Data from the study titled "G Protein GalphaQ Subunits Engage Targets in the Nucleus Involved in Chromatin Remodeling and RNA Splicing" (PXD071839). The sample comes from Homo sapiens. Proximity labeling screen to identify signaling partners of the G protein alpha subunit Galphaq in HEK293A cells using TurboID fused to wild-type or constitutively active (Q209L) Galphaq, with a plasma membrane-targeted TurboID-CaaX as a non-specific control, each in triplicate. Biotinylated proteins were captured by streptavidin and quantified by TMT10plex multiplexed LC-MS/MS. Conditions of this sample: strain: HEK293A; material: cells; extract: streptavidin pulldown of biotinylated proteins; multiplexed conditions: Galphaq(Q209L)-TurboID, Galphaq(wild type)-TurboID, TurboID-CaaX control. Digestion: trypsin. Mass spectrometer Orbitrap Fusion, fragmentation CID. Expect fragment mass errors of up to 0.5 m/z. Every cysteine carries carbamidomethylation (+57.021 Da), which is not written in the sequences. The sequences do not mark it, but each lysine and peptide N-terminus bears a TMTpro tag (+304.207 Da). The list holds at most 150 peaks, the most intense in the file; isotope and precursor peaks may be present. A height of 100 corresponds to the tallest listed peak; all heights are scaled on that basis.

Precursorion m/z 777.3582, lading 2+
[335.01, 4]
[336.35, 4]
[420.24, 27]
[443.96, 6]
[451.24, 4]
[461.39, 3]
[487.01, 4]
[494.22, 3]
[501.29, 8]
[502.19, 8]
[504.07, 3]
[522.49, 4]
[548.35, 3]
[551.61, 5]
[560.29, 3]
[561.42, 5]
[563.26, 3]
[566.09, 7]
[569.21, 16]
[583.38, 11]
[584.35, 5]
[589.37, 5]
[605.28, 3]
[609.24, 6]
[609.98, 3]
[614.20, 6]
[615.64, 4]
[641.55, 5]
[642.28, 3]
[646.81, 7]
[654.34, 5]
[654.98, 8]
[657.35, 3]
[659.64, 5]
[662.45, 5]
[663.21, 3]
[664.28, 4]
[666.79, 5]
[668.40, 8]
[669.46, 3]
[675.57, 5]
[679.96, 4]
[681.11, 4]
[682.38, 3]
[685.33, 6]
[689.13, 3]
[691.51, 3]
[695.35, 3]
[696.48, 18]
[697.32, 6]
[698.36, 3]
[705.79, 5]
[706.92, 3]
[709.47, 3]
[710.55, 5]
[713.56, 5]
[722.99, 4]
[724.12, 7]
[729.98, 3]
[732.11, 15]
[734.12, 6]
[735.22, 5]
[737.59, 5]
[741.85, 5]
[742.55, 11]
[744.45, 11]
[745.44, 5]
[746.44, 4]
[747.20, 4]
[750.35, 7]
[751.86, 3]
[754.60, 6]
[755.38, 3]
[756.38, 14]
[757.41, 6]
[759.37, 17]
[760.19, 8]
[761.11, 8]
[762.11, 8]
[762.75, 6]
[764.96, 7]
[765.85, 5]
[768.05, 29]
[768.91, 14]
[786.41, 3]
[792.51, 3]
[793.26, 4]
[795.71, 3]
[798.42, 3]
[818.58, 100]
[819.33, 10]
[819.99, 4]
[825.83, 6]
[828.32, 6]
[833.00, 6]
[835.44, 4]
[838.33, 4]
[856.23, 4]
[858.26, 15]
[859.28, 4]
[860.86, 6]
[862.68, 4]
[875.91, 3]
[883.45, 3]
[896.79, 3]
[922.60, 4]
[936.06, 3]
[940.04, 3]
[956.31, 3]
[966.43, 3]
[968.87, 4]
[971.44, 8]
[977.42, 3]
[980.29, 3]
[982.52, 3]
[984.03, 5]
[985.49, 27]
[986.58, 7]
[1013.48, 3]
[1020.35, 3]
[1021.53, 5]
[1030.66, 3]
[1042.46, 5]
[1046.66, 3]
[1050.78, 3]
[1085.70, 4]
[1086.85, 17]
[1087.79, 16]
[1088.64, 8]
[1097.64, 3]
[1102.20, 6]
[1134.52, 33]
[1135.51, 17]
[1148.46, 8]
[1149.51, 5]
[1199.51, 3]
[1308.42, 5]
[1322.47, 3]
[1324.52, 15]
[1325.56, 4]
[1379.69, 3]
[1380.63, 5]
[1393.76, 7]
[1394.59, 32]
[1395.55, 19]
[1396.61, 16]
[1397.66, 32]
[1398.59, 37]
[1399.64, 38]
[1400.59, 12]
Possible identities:
  DYICEYCAR | confident
Molecular formula: C60[13C]7H101N15[15N]2O21S2
Monoisotopic mass: 1552.6975 Da
Precursor mass error: +2.8 ppm
Explained intensity: 18%
Cleavages seen: 6 of 8
Neutral mass: 1552.702 Da
Order not fixed by the main ion series: C4-E5, C7-A8
Annotation:
569.21,y4
858.26,y6
971.44,y7
1134.52,y8
420.24,b1
583.38,b2
696.48,b3
985.49,b5
1148.46,b6
1379.69,b8
668.40,a3
584.35,b2 iso1
697.32,b3 iso1
859.28,y6 iso1
986.58,b5 iso1
1135.51,y8 iso1
1149.51,b6 iso1